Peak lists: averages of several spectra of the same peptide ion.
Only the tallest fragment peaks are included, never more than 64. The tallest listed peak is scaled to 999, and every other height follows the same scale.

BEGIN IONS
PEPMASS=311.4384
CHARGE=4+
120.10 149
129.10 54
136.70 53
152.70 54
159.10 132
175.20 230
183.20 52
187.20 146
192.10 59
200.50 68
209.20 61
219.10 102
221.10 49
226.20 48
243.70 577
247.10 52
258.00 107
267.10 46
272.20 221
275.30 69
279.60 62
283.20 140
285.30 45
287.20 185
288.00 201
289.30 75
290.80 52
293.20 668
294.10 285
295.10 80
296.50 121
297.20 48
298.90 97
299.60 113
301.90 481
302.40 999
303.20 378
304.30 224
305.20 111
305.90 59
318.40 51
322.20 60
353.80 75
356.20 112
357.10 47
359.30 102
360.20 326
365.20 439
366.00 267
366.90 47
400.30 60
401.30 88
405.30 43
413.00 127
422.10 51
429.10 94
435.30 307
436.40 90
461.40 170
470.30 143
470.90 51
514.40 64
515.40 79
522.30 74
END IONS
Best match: FRPLTLDKPR, probability 99%
Elemental formula: C57H95N17O14 | Calculated mass: 1241.7244 Da | Intensity explained: 17% | Bonds covered: 7 of 9 | Protein: Translation initiation factor eIF2B subunit epsilon (tif225, P56287) | Position in protein: 31-40 | Taxon: Schizosaccharomyces pombe
Explained peaks:
immonium F	120.10
y1	175.20
y2	272.20
b2-NH3	287.20
y6++ or b6++	365.20
y3	400.30
b3	401.30
y8++	470.30
b4	514.40
y4	515.40

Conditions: The material is from Schizosaccharomyces pombe. Tandem mass spectra were obtained by CID. Expect fragment mass errors of up to 0.5 m/z.